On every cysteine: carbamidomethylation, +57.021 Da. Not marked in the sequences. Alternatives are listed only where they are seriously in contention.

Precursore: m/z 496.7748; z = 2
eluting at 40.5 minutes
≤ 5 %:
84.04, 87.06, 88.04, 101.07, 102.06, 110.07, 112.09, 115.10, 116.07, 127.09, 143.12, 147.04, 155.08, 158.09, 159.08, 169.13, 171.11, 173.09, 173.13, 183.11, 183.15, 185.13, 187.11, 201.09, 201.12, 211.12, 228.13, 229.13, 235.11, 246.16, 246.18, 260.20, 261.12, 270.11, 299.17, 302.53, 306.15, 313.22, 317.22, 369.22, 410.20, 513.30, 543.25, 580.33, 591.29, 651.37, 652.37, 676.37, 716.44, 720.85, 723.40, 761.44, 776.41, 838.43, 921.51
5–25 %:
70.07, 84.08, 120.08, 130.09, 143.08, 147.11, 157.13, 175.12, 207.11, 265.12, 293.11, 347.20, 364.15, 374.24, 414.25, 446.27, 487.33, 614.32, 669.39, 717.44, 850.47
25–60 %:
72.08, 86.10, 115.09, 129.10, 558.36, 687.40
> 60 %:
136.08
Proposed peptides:
#1 AAYEALGGLK | confident
Precursor mass error: +1.2 ppm
Intensity explained: 69%
Cleavages seen: 9 of 9
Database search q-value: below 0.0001
Stretches of unproven order: none
Annotation: {"147.11": "y(1)", "260.20": "y(2)", "317.22": "y(3)", "374.24": "y(4)", "487.33": "y(5)", "558.36": "y(6)", "687.40": "y(7)", "850.47": "y(8)", "921.51": "y(9)", "143.08": "b(2)", "306.15": "b(3)", "129.10": "y(1)-H2O", "130.09": "y(1)-NH3", "669.39": "y(7)-H2O", "115.09": "a(2)", "143.12": "int. LG-CO", "157.13": "int. AL-CO", "171.11": "int. LG", "173.09": "int. EA-CO", "185.13": "int. AL", "201.09": "int. EA", "207.11": "int. AY-CO", "228.13": "int. LGG", "235.11": "int. AY", "265.12": "int. YE-CO", "293.11": "int. YE", "299.17": "int. ALGG", "364.15": "int. AYE", "84.04": "immonium E-H2O", "84.08": "immonium K-NH3", "86.10": "immonium L/I", "102.06": "immonium E", "136.08": "immonium Y"}

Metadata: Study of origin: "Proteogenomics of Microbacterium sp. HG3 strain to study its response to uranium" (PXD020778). Organism: Microbacterium sp. Sample details: strain: HG3. Protease for the digest: trypsin. Note that the instrument was Q Exactive HF.